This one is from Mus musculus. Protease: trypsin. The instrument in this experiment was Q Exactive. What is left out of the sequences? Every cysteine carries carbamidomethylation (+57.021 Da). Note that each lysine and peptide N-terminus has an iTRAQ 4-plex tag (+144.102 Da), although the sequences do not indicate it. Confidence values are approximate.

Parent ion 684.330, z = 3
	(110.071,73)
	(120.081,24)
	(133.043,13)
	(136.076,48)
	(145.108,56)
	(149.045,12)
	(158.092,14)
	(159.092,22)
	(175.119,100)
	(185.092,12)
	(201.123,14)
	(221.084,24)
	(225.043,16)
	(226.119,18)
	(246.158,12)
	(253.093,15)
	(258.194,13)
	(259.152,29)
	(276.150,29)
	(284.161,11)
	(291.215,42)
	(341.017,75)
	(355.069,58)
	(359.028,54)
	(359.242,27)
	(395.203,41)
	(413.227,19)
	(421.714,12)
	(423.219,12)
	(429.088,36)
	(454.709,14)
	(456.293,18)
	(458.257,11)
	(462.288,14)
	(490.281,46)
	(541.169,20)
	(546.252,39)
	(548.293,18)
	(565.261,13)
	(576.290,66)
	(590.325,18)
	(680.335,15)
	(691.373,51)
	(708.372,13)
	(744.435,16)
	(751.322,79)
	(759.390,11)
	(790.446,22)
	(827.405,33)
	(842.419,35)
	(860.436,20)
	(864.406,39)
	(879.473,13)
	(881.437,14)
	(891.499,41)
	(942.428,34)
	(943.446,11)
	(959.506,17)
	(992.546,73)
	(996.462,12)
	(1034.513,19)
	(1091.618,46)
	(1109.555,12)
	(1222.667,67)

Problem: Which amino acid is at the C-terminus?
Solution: Arginine, symbol R.

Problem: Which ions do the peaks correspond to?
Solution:
175.119 → y1
565.261 → y4
751.322 → y6
864.406 → y7
1034.513 → y9
259.152 → b1
413.227 → b3
576.290 → b4
158.092 → y1-NH3
548.293 → a4
133.043 → imm. C(cam)
136.076 → imm. Y
145.108 → tag ion

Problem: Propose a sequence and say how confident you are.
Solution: NPGYPQSEGLLGECMVR, firm, 99%

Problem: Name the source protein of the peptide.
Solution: Endophilin-A2 (Sh3gl1, Q62419), residues 83 to 99.

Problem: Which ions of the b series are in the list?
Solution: b1, b3 and b4.

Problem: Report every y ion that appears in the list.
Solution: y1, y4, y6, y7 and y9.

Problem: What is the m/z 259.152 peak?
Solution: m/z 259.152 corresponds to b1, i.e. the first residue (N), charge 1+.